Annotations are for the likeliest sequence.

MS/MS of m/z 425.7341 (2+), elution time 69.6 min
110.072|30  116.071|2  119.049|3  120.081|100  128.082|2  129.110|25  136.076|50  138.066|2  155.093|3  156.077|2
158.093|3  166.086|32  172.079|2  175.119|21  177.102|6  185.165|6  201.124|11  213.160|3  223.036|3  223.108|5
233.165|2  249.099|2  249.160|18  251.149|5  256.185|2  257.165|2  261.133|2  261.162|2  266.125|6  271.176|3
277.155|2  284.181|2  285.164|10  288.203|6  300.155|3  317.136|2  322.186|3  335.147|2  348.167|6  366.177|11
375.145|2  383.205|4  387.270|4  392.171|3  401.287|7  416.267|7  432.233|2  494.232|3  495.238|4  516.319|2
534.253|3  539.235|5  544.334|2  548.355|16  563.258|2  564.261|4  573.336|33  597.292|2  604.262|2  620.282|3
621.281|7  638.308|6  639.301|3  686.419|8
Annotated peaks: y(1)+ 175.12 | y(2)+ 335.15 | y(3)+ 392.17 | y(4)+ 539.24 | y(5)+ 638.31 | b(2)+ 213.16 | b(5)+ 516.32 | y(1)-NH3+ 158.09 | y(2)-H2O+ 317.14 | y(3)-NH3+ 375.15 | y(5)-NH3+ 621.28 | a(2)+ 185.17 | F immonium 120.08
Candidate: VLVFGC(cam)R - 0.80
Neutral mass: 849.454 Da

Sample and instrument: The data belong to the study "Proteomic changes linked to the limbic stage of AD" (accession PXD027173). organism=Homo sapiens. For digestion, trypsin was used. Precursors were fragmented using HCD; instrument: Q Exactive HF.